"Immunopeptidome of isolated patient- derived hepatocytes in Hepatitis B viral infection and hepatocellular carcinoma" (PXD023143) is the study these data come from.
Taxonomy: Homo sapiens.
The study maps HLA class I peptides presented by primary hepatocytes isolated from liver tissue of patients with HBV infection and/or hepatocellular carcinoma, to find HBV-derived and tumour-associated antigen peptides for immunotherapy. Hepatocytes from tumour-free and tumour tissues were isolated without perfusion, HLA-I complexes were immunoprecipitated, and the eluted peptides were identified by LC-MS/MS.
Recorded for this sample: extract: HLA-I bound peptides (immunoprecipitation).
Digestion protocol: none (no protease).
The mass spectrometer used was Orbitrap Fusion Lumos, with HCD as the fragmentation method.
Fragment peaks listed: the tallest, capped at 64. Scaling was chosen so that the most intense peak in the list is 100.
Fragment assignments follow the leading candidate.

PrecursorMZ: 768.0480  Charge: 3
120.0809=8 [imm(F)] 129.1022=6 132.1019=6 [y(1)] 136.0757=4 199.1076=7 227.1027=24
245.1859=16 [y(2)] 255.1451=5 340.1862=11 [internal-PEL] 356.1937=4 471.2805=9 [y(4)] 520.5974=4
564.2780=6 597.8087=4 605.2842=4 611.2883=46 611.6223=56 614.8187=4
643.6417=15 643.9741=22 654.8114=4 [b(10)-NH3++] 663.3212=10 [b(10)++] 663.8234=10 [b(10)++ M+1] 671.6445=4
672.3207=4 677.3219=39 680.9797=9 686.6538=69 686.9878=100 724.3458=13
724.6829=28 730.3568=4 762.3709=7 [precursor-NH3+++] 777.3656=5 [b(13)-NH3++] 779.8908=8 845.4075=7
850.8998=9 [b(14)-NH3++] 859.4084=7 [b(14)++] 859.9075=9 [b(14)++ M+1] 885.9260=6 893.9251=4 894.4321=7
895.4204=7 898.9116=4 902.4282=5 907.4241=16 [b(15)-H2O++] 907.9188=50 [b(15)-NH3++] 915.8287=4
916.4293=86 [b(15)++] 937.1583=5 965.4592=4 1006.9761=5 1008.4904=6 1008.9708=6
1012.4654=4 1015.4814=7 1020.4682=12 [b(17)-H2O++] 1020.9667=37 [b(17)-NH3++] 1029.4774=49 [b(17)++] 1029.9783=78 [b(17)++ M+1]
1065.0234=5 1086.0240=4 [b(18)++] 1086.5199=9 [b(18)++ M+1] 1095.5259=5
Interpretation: [+42.0106]-MNPDLRRERDSASFNPELL
Assignment confidence: 0.90
Lower-ranked matches: -
Formula: C97H156N30O33S
Theoretical neutral mass: 2301.1172 Da
Precursor mass error: +2.2 ppm
Explained intensity: 44%
Cleavages seen: 5 of 18
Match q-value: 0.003
Neutral mass: 2301.122 Da
Order not fixed by the main ion series: M1-D10, S11-F14, P16-E17